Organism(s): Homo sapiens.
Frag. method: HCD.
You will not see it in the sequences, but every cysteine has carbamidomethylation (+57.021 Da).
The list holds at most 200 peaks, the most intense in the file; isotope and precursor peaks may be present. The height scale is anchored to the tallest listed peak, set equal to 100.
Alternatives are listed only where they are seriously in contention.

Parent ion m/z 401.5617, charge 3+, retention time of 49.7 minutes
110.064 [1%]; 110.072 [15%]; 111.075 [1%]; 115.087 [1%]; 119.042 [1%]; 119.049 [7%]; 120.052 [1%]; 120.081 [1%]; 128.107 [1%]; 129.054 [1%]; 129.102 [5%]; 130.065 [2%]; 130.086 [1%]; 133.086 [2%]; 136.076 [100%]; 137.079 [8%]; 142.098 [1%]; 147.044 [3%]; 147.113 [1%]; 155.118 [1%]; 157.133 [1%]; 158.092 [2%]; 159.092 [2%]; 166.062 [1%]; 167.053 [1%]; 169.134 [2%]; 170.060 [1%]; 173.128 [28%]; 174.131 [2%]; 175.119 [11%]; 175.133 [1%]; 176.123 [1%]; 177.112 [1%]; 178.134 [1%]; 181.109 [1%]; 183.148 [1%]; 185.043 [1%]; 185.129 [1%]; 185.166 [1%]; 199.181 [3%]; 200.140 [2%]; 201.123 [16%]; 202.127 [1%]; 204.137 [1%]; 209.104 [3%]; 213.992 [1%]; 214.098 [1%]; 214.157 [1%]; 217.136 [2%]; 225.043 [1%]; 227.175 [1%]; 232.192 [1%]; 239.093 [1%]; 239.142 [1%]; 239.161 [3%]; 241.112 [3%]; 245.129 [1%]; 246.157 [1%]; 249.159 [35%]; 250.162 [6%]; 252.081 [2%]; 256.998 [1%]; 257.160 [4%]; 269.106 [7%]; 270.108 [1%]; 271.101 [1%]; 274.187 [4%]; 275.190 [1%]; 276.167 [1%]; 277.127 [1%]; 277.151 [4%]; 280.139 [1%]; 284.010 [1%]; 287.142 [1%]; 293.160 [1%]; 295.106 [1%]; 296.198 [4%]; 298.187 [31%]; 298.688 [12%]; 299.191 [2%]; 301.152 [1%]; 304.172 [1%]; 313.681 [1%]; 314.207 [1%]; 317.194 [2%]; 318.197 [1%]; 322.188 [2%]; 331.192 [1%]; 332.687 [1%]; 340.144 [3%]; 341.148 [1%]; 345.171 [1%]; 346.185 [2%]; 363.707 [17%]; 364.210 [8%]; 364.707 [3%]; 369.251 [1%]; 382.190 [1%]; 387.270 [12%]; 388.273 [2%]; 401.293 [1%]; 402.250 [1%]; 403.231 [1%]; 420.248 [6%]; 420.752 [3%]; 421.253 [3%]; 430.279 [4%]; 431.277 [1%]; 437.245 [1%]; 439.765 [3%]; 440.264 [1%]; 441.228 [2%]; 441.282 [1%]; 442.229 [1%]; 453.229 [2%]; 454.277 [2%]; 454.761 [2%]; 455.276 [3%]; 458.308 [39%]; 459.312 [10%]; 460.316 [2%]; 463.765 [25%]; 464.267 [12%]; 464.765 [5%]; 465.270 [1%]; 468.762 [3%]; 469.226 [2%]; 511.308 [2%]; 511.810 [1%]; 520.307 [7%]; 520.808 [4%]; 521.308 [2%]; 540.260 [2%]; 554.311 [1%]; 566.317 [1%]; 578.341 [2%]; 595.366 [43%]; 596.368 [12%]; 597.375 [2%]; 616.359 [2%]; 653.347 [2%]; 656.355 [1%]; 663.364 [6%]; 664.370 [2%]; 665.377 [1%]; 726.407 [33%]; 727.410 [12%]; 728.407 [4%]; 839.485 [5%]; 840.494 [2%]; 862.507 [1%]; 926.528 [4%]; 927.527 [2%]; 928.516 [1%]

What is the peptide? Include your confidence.
1) YLSLMHAIVR - 99%

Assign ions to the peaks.
110.072: imm(H), 111.075: imm(H) isotope, 136.076: imm(Y), 137.079: imm(Y) isotope, 157.133: internal AI-CO, 158.092: y_1-NH3, 173.128: internal LS-CO, 174.131: internal LS-CO isotope, 175.119: y_1, 175.133: internal LS-CO 2nd isotope, 176.123: y_1 isotope, 181.109: internal HA-CO, 185.129: internal AI, 201.123: internal LS, 202.127: internal LS isotope, 209.104: internal HA, 217.136: internal LM-CO, 241.112: internal MH-CO, 245.129: internal LM, 249.159: a_2, 250.162: a_2 isotope, 257.160: y_2-NH3, 269.106: internal MH, 270.108: internal MH isotope, 274.187: y_2, 275.190: y_2 isotope, 277.151: b_2, 296.198: internal LSL-H2O, 298.187: y_5++, 298.688: y_5++ isotope, 299.191: y_5++ 2nd isotope, 314.207: internal LSL, 322.188: internal HAI, 340.144: internal MHA, 341.148: internal MHA isotope, 363.707: y_6++, 364.210: y_6++ isotope, 382.190: internal LMH, 387.270: y_3, 388.273: y_3 isotope, 420.248: y_7++, 420.752: y_7++ isotope, 421.253: internal HAIV, 441.282: y_4-NH3, 453.229: internal LMHA, 454.761: y_8-H2O++, 458.308: y_4, 459.312: y_4 isotope, 460.316: y_4 2nd isotope, 463.765: y_8++, 464.267: y_8++ isotope, 464.765: y_8++ 2nd isotope, 465.270: y_8++ 3rd isotope, 520.307: y_9++, 520.808: y_9++ isotope, 521.308: y_9++ 2nd isotope, 578.341: y_5-NH3, 595.366: y_5, 596.368: y_5 isotope, 597.375: y_5 2nd isotope, 726.407: y_6, 727.410: y_6 isotope, 728.407: y_6 2nd isotope, 839.485: y_7, 840.494: y_7 isotope, 926.528: y_8, 927.527: y_8 isotope

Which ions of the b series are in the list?
b2.

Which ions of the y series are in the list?
y1, y2, y3, y4, y5, y6, y7, y8 and y9.